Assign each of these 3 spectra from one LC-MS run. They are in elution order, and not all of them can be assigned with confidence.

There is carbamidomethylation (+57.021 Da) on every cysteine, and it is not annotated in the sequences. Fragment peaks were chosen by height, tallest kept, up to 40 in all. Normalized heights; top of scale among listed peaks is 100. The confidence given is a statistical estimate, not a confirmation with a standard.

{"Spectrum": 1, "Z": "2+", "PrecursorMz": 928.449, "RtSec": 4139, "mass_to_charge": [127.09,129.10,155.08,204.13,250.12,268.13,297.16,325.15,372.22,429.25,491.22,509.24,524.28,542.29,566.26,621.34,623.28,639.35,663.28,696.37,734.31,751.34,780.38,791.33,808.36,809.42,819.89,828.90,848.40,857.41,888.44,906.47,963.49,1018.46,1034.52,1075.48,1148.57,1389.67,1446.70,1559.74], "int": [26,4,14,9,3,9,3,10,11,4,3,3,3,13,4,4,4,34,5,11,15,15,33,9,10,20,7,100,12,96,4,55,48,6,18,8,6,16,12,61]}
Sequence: VGPPGSNGNP(ox)GPP(ox)GPPGPSGK
Est. probability: 0.30
Competing matches: VGPP(ox)GSNGNPGPP(ox)GPPGPSGK (confidence 0.05); something else (confidence 0.65)
Ion assignments, assuming the first: 906.47 -> y10+; 963.49 -> y11+; 639.35 -> y7+; 780.38 -> b9+; 809.42 -> y9+; 542.29 -> y6+; 696.37 -> y8+; 325.15 -> int GPP(ox)G; 204.13 -> y2+; 268.13 -> int P(ox)GP; 129.10 -> a2+; 621.34 -> y7-H2O+; 524.28 -> y6-H2O+

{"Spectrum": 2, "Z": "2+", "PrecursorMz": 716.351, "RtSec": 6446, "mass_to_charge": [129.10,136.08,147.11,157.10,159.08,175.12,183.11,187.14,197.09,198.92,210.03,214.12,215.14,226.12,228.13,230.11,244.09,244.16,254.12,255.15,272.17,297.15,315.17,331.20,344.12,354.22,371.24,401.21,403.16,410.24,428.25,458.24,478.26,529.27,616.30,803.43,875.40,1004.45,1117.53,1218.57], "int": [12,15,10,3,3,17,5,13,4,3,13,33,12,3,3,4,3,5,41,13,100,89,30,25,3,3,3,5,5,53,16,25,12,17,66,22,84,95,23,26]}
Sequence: (carb)-AVTLECVSAGEPR
Est. probability: 0.85
Competing matches: something else (confidence 0.15)
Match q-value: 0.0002 | Protein's organism: Homo sapiens
Ion assignments: 272.17 -> y2+; 1004.45 -> y9+; 297.15 -> b3-H2O+; 875.40 -> y8+; 616.30 -> y6+; 410.24 -> b4-H2O+; 214.12 -> b2+; 315.17 -> b3+; 1218.57 -> y11+; 458.24 -> y4+; 1117.53 -> y10+; 175.12 -> y1+; 529.27 -> y5+; 428.25 -> b4+; 255.15 -> y2-NH3+; 187.14 -> int TL-CO; 215.14 -> int TL; 403.16 -> int LEC; 401.21 -> y3+; 159.08 -> int SA

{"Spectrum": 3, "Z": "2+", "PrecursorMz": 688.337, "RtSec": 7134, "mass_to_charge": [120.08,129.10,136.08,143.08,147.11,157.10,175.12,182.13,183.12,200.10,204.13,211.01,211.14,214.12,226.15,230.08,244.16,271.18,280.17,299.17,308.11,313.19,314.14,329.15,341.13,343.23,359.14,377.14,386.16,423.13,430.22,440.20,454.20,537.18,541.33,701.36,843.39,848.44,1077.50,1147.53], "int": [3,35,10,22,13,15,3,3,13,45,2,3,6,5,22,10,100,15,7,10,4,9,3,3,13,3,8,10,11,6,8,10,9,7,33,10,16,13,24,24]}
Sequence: (carb)-VGVNDFCPTVPK
Est. probability: 0.85
Competing matches: something else (confidence 0.15)
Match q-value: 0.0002 | Protein's organism: Homo sapiens
Ion assignments: 244.16 -> y2+; 200.10 -> b2+; 129.10 -> y1-H2O+; 541.33 -> y5+; 1077.50 -> y9+; 226.15 -> y2-H2O+; 143.08 -> b1+; 271.18 -> a3+; 157.10 -> int GV; 848.44 -> y7+; 147.11 -> y1+; 341.13 -> int CPT-H2O; 386.16 -> int GVND; 299.17 -> b3+; 701.36 -> y6+; 230.08 -> int ND; 377.14 -> int NDF; 359.14 -> int CPT; 537.18 -> int NDFC; 423.13 -> int DFC; 214.12 -> int VN; 308.11 -> int FC; 343.23 -> y3+; 329.15 -> int VND; 120.08 -> F immonium

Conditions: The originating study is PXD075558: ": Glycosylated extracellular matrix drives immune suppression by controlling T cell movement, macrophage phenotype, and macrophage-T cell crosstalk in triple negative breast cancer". The analysed material came from Homo sapiens. The digesting enzyme was trypsin. The instrument was Q Exactive.